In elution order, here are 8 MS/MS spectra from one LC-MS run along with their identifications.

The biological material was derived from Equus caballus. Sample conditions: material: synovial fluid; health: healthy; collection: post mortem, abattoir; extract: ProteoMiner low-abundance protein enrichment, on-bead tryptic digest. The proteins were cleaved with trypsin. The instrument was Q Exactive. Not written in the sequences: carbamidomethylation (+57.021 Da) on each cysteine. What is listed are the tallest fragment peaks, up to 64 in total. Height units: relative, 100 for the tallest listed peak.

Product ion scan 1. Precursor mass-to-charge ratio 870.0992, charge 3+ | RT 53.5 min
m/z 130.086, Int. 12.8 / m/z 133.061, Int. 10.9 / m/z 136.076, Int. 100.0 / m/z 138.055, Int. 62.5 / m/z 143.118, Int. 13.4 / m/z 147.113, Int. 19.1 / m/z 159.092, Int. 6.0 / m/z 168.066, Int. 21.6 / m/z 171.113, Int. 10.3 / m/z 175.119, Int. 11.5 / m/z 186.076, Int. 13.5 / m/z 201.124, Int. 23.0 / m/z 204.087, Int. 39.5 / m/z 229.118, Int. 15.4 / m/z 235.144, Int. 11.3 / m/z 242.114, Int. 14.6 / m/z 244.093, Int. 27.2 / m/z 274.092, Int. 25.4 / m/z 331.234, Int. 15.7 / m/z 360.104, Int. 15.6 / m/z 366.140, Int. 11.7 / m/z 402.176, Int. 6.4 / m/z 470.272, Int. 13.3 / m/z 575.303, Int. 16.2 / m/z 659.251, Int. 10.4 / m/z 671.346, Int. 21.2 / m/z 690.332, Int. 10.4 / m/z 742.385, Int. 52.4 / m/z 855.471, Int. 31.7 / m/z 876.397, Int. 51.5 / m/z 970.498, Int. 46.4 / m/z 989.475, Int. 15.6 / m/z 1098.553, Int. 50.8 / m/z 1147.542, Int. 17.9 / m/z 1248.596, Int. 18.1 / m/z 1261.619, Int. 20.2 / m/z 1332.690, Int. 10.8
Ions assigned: 147.113 -> y1 +K, 331.234 -> y3 +LA, 575.303 -> y5 +ED, 690.332 -> y6 +D, 876.397 -> y8 +GE, 989.475 -> y9 +I, 1147.542 -> y11 +GT, 1248.596 -> y12 +T, 470.272 -> b4, 671.346 -> b6 +SN, 742.385 -> b7 +A, 855.471 -> b8 +I, 970.498 -> b9 +D, 1098.553 -> b10 +Q, 1261.619 -> b11 +Y, 130.086 -> y1-17, 201.124 -> y2-17, 143.118 -> int IG-28, 171.113 -> int IG, 229.118 -> int ID, 244.093 -> int DQ, 360.104 -> int DED, 136.076 -> imm(Y)
Top hit: RAEISNAIDQYVTGTIGEDEDLAK
Chance of being right: 99%
PTMs: none
Backbone bonds with an ion: 15 of 23
Precursor neutral mass: 2607.276 Da

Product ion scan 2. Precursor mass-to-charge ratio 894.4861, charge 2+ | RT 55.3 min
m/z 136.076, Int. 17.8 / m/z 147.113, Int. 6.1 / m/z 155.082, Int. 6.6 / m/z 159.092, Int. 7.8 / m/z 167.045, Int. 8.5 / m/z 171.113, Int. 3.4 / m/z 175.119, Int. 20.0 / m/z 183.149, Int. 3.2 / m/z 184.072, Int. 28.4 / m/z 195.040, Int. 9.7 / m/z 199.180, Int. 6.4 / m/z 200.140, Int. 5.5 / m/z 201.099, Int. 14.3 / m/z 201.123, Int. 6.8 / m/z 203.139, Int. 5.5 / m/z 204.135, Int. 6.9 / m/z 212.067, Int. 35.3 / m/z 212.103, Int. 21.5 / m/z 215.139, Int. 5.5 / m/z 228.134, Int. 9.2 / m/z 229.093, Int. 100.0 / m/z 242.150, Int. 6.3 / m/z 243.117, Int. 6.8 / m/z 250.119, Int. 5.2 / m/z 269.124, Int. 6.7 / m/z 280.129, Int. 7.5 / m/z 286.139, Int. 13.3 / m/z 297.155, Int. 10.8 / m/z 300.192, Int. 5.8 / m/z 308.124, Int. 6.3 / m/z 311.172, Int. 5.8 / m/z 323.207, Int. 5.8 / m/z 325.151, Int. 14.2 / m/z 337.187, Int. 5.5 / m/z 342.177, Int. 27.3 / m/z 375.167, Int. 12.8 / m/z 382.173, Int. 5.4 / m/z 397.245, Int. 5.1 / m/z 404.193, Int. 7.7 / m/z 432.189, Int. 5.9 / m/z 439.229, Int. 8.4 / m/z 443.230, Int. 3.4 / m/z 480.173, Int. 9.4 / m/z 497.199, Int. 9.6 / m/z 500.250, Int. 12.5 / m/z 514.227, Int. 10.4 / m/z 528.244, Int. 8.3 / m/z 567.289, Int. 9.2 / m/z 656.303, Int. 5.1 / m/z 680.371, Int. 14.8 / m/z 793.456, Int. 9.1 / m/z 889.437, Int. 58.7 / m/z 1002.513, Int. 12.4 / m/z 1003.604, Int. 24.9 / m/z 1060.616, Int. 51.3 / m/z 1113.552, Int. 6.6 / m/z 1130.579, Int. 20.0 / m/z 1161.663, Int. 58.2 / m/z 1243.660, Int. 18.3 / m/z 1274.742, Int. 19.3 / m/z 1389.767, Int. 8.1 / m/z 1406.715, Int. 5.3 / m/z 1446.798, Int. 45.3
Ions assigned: 175.119 -> y1 +R, 439.229 -> y3 +TY, 567.289 -> y4 +Q, 680.371 -> y5 +L, 793.456 -> y6 +I, 1060.616 -> y9 +GPI, 1161.663 -> y10 +T, 1274.742 -> y11 +I, 1389.767 -> y12 +D, 1446.798 -> y13 +G, 229.093 -> b2 +NN, 342.177 -> b3 +I, 514.227 -> b5 +GD, 212.067 -> b2-17, 325.151 -> b3-17, 382.173 -> b4-17, 497.199 -> b5-17, 201.099 -> a2, 155.082 -> int GP, 171.113 -> int IG, 200.140 -> int NI-28, 215.139 -> int IT, 228.134 -> int NI, 242.150 -> int LQ, 286.139 -> int IGD, 136.076 -> imm(Y)
Top hit: NNIGDITGPIILQTYR
Chance of being right: 99%
PTMs: none
Backbone bonds with an ion: 11 of 15
Protein: Neutrophil cytosolic factor 1 (NCF1, A0A9L0QYV6)
Position in protein: 147-162
Organism: Equus caballus
Precursor neutral mass: 1786.958 Da

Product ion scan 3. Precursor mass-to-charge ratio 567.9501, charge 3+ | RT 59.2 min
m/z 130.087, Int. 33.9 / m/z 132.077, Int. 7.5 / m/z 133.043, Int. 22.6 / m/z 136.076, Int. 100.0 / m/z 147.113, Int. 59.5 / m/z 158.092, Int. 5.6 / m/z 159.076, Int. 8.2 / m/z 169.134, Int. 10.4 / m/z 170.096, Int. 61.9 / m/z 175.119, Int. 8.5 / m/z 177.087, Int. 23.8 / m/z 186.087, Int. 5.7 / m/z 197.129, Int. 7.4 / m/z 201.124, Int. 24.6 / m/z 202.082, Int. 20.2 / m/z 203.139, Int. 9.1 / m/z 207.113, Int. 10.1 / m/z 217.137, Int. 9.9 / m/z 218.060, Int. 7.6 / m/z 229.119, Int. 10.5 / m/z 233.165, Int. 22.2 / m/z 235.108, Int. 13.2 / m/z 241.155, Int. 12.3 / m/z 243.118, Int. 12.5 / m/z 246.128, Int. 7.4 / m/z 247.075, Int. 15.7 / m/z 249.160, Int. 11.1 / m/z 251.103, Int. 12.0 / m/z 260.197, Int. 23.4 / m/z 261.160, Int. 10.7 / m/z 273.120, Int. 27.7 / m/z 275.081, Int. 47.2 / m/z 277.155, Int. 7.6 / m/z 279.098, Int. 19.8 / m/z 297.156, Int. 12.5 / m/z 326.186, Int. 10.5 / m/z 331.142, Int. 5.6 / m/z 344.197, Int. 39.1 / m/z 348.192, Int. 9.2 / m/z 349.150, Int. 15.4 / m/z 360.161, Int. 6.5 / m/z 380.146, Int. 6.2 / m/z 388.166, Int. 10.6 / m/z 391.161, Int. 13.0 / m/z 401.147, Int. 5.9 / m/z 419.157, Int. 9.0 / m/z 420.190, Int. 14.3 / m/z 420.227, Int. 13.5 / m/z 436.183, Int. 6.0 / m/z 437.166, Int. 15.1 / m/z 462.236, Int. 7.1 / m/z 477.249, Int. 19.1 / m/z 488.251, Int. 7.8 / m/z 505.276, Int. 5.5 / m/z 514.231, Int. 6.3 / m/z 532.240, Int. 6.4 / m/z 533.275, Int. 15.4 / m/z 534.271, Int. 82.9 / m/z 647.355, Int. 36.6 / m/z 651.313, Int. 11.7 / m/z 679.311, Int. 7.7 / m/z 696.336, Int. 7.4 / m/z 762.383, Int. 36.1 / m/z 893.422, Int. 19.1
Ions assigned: 147.113 -> y1 +K, 260.197 -> y2 +L, 420.227 -> y3 +C, 477.249 -> y4 +G, 534.271 -> y5 +G, 647.355 -> y6 +L, 762.383 -> y7 +D, 893.422 -> y8 +M, 261.160 -> b2 +LF, 348.192 -> b3 +S, 462.236 -> b4 +N, 533.275 -> b5 +A, 696.336 -> b6 +Y, 130.087 -> y1-17, 679.311 -> b6-17, 233.165 -> a2, 505.276 -> a5, 158.092 -> int NA-28, 186.087 -> int NA, 201.124 -> int DL-28, 202.082 -> int SN, 207.113 -> int FS-28, 218.060 -> int GC, 229.119 -> int DL, 235.108 -> int FS, 247.075 -> int MD, 249.160 -> int YL-28, 273.120 -> int SNA, 275.081 -> int GGC, 277.155 -> int YL, 331.142 -> int GCL, 349.150 -> int FSN, 360.161 -> int LMD, 388.166 -> int LGGC, 420.190 -> int FSNA, 436.183 -> int SNAY, 133.043 -> imm(C(cam)), 136.076 -> imm(Y)
Top hit: LFSNAYLMDLGGCLK
Chance of being right: 99%
PTMs: only the fixed ones
Backbone bonds with an ion: 13 of 14
Protein: Aldehyde dehydrogenase 1A1 (ALDH1A1, P15437)
Position in protein: 114-128
Organism: Equus caballus
Precursor neutral mass: 1700.828 Da

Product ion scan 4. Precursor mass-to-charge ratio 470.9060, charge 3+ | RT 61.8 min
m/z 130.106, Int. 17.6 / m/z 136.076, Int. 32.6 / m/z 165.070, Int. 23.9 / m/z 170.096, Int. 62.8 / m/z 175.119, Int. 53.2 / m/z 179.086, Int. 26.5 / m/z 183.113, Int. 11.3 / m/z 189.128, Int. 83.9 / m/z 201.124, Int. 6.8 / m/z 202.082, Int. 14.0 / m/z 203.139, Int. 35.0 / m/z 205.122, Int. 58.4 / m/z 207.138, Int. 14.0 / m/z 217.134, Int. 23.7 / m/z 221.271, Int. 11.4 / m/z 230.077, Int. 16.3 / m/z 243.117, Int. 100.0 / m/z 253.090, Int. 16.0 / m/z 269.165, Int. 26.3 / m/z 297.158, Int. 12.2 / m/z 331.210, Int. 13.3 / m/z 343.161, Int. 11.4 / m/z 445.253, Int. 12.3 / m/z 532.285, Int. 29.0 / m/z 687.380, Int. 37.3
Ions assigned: 175.119 -> y1 +R, 331.210 -> y3 +VG, 445.253 -> y4 +N, 532.285 -> y5 +S, 230.077 -> b2 +DN, 343.161 -> b3 +L, 202.082 -> a2
Top hit: DNLEFFLSNVGR
Chance of being right: 99%
PTMs: none
Backbone bonds with an ion: 6 of 11
Protein: Fatty acid synthase (FASN, F7DDN1)
Position in protein: 869-880
Organism: Equus caballus
Precursor neutral mass: 1409.696 Da

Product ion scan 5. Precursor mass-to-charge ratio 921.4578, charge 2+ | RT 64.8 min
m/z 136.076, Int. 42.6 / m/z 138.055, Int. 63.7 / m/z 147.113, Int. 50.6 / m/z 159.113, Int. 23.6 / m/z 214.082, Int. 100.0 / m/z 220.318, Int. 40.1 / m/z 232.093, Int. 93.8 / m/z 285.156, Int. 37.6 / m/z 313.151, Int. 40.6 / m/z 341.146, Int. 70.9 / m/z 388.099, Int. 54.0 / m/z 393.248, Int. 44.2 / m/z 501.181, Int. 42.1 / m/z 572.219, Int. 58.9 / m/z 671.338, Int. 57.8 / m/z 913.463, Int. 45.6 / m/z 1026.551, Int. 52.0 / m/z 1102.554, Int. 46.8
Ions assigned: 147.113 -> y1 +K, 393.248 -> y3 +FV, 671.338 -> y5 +YD, 913.463 -> y7 +EI, 1026.551 -> y8 +I, 232.093 -> b3 +SGS, 214.082 -> b3-18, 313.151 -> b4-18, 285.156 -> int VAN, 136.076 -> imm(Y)
Top hit: SGSVANNWIEIYDFVK
Chance of being right: 90%
PTMs: none
Backbone bonds with an ion: 6 of 15
Protein: Anthrax toxin receptor (ANTXR2, A0A3Q2KJU5)
Position in protein: 52-67
Organism: Equus caballus
Precursor neutral mass: 1840.901 Da

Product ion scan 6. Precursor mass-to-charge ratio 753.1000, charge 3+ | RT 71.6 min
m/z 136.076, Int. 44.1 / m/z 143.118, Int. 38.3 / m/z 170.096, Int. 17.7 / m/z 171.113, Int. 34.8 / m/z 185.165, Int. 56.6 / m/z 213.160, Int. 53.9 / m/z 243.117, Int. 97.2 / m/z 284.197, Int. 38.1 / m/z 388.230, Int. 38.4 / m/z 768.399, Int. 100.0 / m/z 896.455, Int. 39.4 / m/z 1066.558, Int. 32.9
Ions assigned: 388.230 -> y4, 768.399 -> y8, 896.455 -> y10 +GA, 1066.558 -> y12 +GL, 213.160 -> b2 +LV, 284.197 -> b3 +A, 185.165 -> a2, 143.118 -> int VA-28, 171.113 -> int VA
Top hit: LVALSEPALALLGLGAPPADAAAR
Chance of being right: 90%
PTMs: none
Backbone bonds with an ion: 6 of 23
Protein: Selenoprotein O (SELENOO, F6PQA1)
Position in protein: 99-122
Organism: Equus caballus
Precursor neutral mass: 2256.278 Da

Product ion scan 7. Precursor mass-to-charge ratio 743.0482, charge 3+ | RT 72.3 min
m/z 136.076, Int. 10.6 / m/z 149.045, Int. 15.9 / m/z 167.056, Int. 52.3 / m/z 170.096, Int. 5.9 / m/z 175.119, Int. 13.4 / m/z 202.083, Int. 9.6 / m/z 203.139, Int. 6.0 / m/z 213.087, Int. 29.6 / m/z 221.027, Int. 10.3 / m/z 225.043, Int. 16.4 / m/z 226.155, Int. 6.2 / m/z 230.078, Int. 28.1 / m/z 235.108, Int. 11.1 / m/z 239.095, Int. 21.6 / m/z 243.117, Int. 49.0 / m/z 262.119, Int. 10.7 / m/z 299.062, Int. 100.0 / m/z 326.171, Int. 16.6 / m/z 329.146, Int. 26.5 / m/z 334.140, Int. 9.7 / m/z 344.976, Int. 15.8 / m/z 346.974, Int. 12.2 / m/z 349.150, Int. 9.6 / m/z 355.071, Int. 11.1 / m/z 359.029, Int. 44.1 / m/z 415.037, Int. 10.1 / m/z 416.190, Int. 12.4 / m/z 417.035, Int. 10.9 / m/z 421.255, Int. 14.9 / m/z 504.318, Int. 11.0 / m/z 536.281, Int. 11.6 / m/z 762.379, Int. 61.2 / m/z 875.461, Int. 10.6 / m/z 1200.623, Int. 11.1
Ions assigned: 175.119 -> y1 +R, 421.255 -> y3 +FV, 536.281 -> y4 +D, 762.379 -> y6 +PE, 875.461 -> y7 +L, 1200.623 -> y10 +PDL, 230.078 -> b2 +ND, 329.146 -> b3 +V, 202.083 -> a2, 326.171 -> int PDL
Top hit: NDVLDSLGVNPDLLPEDFVR
Chance of being right: 90%
PTMs: none
Backbone bonds with an ion: 8 of 19
Protein: SUMO-activating enzyme subunit 1 (SAE1, A0A3Q2HCA3)
Position in protein: 323-342
Organism: Equus caballus
Precursor neutral mass: 2226.123 Da

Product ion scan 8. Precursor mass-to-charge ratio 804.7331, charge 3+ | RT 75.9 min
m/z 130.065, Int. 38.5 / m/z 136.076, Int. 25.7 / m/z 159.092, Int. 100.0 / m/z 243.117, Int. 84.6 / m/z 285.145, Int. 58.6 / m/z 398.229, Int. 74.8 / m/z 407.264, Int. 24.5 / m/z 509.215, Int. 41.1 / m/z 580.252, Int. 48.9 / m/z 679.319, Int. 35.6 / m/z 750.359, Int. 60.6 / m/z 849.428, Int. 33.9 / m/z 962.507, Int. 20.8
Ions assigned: 509.215 -> y4, 580.252 -> y5 +A, 679.319 -> y6 +V, 750.359 -> y7 +A, 849.428 -> y8 +V, 962.507 -> y9 +L, 159.092 -> imm(W)
Top hit: ANFDAQQFAGTWLLVAVASSCR
Chance of being right: 90%
PTMs: only the fixed ones
Backbone bonds with an ion: 6 of 21
Protein: TNF receptor associated factor 2 (TRAF2, A0A9L0R9Q4)
Position in protein: 143-164
Organism: Equus caballus
Precursor neutral mass: 2411.177 Da